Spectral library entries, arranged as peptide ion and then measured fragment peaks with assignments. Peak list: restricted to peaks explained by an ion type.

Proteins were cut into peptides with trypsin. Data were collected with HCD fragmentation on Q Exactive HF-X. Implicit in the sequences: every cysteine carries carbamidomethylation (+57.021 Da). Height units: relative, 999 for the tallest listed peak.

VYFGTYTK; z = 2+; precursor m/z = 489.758
120.083  116 = immonium F
129.104  62 = y1-H2O
130.088  22 = y1-NH3
136.078  999 = immonium Y
147.115  68 = y1
230.154  35 = y2-H2O
235.147  763 = a2
237.127  28 = internal TY-CO
248.164  161 = y2
263.143  170 = b2
265.122  74 = internal TY
288.139  48 = internal FGT-H2O
306.149  85 = internal FGT
411.230  100 = y3
512.279  44 = y4
551.290  33 = y5-H2O
569.301  223 = y5
698.361  71 = y6-H2O
716.371  606 = y6
861.424  22 = y7-H2O
879.436  172 = y7
Confidence: high

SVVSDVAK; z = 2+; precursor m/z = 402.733
129.104  320 = y1-H2O
130.088  69 = y1-NH3
147.115  142 = y1
159.115  999 = a2
187.111  255 = b2
218.153  134 = y2
317.223  66 = y3
519.283  186 = y5
618.355  523 = y6
Confidence: high